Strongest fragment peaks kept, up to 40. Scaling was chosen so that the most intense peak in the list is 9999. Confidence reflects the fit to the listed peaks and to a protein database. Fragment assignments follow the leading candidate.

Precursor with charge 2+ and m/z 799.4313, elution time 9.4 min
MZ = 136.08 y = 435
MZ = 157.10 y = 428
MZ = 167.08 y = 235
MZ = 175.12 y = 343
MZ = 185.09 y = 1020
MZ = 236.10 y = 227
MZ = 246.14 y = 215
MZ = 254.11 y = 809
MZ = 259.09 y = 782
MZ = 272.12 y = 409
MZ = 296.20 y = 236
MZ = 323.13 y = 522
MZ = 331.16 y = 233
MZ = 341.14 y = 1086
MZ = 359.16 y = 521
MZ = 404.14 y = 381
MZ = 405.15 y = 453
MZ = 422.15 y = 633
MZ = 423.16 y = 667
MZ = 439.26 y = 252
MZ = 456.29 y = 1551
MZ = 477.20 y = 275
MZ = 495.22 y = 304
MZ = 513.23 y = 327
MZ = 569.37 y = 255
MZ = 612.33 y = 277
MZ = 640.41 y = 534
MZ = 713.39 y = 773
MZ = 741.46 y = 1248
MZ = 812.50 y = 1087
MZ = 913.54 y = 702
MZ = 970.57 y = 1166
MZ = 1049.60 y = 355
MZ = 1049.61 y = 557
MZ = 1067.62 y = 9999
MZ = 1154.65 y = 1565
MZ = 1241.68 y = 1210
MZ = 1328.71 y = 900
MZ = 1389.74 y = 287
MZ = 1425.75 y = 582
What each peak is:
157.10: int. PS-CO
167.08: int. PS-H2O
175.12: y1
185.09: int. PS
254.11: int. PSS-H2O
272.12: int. PSS
331.16: int. GTAT
359.16: int. PSSS
439.26: y4-NH3
456.29: y4
513.23: b6-H2O
569.37: y5
640.41: y6
713.39: y15++
741.46: y7
812.50: y8
913.54: y9
970.57: y10
1049.61: y11-H2O
1067.62: y11
1154.65: y12
1241.68: y13
1328.71: y14
1425.75: y15
Match: ATPSSSPGTATALPALR
How sure: confident, 99%
Mass error: +0.6 ppm; Explained intensity: 79%; Cleavages seen: 13 of 16; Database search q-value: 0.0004; Residues whose order the peaks leave open: A1-T2, P14-L16

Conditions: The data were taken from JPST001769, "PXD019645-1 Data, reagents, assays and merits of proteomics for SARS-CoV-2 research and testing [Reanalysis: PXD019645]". Enzyme used for proteolysis: trypsin. The data come from Orbitrap Fusion Lumos.